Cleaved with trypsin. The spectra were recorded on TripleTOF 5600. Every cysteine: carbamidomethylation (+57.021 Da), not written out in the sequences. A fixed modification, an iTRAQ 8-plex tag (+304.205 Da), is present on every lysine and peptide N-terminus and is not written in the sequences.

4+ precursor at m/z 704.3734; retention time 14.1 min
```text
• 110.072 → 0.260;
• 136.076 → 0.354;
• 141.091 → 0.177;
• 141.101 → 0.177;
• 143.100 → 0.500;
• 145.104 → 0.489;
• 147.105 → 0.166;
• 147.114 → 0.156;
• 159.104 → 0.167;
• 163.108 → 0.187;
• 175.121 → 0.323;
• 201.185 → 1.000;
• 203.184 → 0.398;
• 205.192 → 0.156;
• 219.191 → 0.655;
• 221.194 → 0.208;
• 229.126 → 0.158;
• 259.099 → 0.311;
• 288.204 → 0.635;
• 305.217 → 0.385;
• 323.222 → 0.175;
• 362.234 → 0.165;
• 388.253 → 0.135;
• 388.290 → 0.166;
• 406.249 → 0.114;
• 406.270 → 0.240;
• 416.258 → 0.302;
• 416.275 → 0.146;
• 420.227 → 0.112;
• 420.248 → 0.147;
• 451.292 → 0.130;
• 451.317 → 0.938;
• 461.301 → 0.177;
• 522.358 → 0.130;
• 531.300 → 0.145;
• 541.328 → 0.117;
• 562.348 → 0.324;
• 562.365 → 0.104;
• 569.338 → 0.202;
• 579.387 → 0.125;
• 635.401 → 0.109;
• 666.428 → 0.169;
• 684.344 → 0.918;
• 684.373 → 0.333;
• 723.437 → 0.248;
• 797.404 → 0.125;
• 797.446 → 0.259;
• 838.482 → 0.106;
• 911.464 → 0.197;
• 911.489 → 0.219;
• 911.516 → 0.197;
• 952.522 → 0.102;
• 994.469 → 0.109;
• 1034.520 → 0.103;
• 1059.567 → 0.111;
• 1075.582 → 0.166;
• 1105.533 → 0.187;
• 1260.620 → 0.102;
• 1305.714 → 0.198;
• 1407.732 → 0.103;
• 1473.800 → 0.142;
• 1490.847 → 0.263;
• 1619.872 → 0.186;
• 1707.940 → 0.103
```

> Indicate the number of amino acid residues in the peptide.
16 amino acid residues.

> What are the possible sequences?
TYDLNFKEENNDGSQK 0.99

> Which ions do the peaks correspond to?
y1 451.317, y2 579.387, y4 723.437, b3 684.344, b4 797.446, b5 911.489, b7 1490.847, b8 1619.872, y2-NH3 562.348, b7-NH3 1473.800, a2 541.328, immonium Y 136.076, tag ion 305.217